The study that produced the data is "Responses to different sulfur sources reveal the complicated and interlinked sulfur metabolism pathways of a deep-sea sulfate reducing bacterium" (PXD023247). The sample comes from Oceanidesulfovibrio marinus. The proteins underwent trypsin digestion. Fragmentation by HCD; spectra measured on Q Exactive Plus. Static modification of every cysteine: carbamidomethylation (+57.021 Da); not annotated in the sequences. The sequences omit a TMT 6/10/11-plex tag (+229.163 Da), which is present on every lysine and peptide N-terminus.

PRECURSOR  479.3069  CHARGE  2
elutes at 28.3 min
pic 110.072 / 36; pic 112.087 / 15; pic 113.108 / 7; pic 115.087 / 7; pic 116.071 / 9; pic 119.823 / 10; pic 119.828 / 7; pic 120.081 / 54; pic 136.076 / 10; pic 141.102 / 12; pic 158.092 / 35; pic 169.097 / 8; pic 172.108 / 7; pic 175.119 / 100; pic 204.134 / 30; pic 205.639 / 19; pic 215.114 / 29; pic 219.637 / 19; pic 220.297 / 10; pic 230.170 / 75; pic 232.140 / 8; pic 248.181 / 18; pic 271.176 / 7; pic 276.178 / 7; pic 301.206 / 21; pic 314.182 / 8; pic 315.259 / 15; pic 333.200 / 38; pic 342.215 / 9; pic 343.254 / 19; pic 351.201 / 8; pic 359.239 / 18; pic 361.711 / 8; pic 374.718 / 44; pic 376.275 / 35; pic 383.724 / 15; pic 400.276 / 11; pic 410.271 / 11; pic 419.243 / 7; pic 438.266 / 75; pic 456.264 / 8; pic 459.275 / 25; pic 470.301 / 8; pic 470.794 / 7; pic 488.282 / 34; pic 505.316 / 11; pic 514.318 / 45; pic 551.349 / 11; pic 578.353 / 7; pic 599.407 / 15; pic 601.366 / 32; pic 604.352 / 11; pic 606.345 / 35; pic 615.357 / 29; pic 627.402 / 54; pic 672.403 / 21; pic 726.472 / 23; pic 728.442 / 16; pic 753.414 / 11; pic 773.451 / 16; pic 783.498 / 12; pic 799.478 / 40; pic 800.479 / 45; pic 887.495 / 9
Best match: LGNIVGR (almost certain, 99%)
Molecular formula: C39[13C]4H77N12[15N]O11
Error: +2.3 ppm
Intensity explained: 36%
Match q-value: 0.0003
Species: Oceanidesulfovibrio marinus
Residues whose order the peaks leave open: none
Peak annotations:
- 112.087: imm. R-NH3
- 158.092: y1-NH3
- 175.119: y1
- 215.114: y2-NH3
- 230.170: whole tag
- 232.140: y2
- 314.182: y3-NH3
- 315.259: a1
- 343.254: b1
- 400.276: b2
- 470.301: precursor-H2O++
- 470.794: precursor-NH3++
- 514.318: b3
- 599.407: a4
- 615.357: y6
- 627.402: b4
- 726.472: b5
- 783.498: b6